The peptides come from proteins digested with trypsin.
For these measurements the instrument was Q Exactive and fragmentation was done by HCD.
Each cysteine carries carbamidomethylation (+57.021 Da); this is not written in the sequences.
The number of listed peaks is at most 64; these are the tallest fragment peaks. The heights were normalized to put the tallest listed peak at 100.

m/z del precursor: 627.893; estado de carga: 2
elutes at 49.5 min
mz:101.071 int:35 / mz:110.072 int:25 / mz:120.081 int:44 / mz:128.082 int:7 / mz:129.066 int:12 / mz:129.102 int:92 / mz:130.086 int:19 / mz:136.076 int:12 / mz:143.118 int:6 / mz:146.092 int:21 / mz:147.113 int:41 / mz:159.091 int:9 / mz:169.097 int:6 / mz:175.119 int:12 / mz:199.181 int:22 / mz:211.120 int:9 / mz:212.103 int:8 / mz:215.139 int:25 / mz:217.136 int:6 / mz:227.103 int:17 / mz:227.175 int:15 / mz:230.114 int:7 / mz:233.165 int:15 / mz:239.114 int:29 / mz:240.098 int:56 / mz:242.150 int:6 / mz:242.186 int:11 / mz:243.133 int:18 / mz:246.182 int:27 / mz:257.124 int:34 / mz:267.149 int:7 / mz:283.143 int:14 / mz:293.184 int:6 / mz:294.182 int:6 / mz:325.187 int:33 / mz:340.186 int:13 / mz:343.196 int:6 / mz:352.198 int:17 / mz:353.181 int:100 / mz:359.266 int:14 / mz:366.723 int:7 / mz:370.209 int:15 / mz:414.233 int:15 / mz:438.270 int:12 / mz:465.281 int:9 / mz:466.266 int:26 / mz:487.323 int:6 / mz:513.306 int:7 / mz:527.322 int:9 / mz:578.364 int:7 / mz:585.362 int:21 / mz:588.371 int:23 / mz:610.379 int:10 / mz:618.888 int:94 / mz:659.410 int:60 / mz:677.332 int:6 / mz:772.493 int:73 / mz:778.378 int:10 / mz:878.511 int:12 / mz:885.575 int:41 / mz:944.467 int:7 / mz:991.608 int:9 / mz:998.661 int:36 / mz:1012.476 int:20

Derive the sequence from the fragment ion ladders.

The 2+ precursor at m/z 627.893 corresponds to a neutral mass of 1253.771 Da.

Starting from water plus a proton (19.018), the y series reads from the C-terminus:
y1 147.113: +128.095 = K
y2 246.182: +99.069 = V
y3 359.266: +113.084 = L/I
y4 487.323: +128.057 = Q
y5 588.371: +101.048 = T
y6 659.410: +71.039 = A
y7 772.493: +113.083 = L/I
y8 885.575: +113.082 = L/I
y9 998.661: +113.086 = L/I
Going from the last y ion to the whole peptide (MH+): 256.12 = a mass that would fit Q + Q

b ladder, read from the N-terminal end, beginning with a proton (1.007):
b2 257.124: +256.117 = a mass that would fit Q + Q
b3 370.209: +113.085 = L/I

Combined: {256.117}LLLATQLVK. These steps give only the mass of each gap. Mass does not tell L from I, so L stands for either.

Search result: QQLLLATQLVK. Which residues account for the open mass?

256.117 Da is QQ, whose residues add up to 256.117.
Peptide mass: 1253.771 Da (calculated).

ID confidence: 99%
Fragment assignments:
- 101.071: a(1)
- 129.102: y(1)-18
- 130.086: y(1)-17
- 147.113: y(1)
- 199.181: LL-28 internal
- 212.103: TQ-18 internal
- 227.175: LL internal
- 230.114: TQ internal
- 239.114: b(2)-18
- 240.098: b(2)-17
- 242.150: QL internal
- 246.182: y(2)
- 257.124: b(2)
- 325.187: TQL-18 internal
- 343.196: TQL internal
- 352.198: b(3)-18
- 353.181: b(3)-17
- 359.266: y(3)
- 370.209: b(3)
- 414.233: LATQ internal
- 465.281: b(4)-18
- 466.266: b(4)-17
- 487.323: y(4)
- 578.364: b(5)-18
- 588.371: y(5)
- 618.888: p-18^2
- 659.410: y(6)
- 772.493: y(7)
- 878.511: b(8)-18
- 885.575: y(8)
- 998.661: y(9)